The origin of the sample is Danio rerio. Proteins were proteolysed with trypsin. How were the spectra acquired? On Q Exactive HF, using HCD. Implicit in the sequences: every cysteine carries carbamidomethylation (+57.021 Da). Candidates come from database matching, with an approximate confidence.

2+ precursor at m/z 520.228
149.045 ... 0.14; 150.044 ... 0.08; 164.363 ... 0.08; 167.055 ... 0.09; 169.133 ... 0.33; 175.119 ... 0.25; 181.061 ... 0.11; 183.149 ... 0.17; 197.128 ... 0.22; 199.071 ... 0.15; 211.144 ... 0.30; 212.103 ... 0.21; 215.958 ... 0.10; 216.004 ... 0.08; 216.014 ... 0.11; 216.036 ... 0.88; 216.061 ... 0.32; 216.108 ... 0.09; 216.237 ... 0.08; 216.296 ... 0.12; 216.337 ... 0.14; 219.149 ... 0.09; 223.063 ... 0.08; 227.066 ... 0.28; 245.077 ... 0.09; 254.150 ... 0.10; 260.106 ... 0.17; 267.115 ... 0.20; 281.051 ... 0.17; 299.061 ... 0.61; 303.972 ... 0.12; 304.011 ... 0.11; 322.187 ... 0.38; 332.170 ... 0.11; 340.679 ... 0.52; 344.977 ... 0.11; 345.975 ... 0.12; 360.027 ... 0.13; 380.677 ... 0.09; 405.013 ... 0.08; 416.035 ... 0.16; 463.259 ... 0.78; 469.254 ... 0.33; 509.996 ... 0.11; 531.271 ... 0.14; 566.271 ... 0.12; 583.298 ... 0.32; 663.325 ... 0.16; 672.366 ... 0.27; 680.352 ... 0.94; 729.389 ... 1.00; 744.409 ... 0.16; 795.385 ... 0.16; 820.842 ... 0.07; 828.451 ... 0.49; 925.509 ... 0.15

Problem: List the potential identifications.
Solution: EDDPNFFR - 99%

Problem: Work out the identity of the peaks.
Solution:
* 175.119 = y1
* 227.066 = b2-H2O
* 245.077 = b2
* 322.187 = y2
* 332.170 = y5-NH3^2
* 340.679 = y5^2
* 469.254 = y3
* 566.271 = y4-NH3
* 583.298 = y4
* 663.325 = y5-NH3
* 680.352 = y5
* 795.385 = y6

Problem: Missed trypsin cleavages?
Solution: None present.

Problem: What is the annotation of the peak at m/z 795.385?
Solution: m/z 795.385 is y6: the last 6 residues (DPNFFR), charge 1+.

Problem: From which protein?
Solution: glutamate dehydrogenase [NAD(P)(+)] (glud1b, Q6P3L9), residues 45 to 52.

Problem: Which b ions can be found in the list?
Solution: b2.